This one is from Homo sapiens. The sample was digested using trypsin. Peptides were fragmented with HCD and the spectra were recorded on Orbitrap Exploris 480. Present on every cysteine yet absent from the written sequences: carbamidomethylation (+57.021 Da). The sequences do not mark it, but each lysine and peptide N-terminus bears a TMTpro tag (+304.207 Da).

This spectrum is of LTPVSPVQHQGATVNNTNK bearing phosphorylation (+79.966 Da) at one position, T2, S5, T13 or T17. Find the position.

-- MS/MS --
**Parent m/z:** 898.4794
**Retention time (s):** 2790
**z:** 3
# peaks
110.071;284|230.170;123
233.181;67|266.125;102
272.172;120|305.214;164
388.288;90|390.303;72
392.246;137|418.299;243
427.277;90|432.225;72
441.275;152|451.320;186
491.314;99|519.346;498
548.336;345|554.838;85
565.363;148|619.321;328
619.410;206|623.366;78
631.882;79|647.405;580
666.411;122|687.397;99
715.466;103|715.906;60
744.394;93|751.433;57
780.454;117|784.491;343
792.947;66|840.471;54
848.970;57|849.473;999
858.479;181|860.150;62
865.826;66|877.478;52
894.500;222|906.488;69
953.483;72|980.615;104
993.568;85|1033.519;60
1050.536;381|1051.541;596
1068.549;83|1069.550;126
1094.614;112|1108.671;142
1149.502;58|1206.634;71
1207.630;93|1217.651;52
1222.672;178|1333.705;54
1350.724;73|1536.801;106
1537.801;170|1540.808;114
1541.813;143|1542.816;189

The modification is on S5: LTPVS(ph)PVQHQGATVNNTNK. When tested against b2 at 519.346 and b4 at 715.466, the placement at S5 holds and the placement at T2 does not. Placement on S5 fits y11^2 at 744.394, y7 at 1094.614 and y9 at 1222.672; placement on T13 does not. S5, not T17, is consistent with y3 at 666.411, y5 at 894.500 and y9 at 1222.672.

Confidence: 0.99
Peaks accounted for: 519.35 is b2 | 548.34 is y2-NH3 | 784.49 is b5-H3PO4 | 110.07 is imm(H) | 418.30 is b1 | 894.50 is y5 | 451.32 is y1 | 1222.67 is y9 | 305.21 is intact tag | 565.36 is y2 | 1108.67 is b8-H3PO4 | 666.41 is y3 | 780.45 is y4 | 1094.61 is y7 | 980.62 is b7-H3PO4 | 715.47 is b4 | 266.13 is int QH | 687.40 is b10-H3PO4^2 | 744.39 is y11^2 | 993.57 is y6 | 623.37 is b9-H3PO4^2 | 1350.72 is y10 | 390.30 is a1 | 906.49 is y14^2 | 865.83 is p-H3PO4^3 | 715.91 is b11-H3PO4^2 | 751.43 is b12-H3PO4^2 | 1333.71 is y10-NH3 | 877.48 is y5-NH3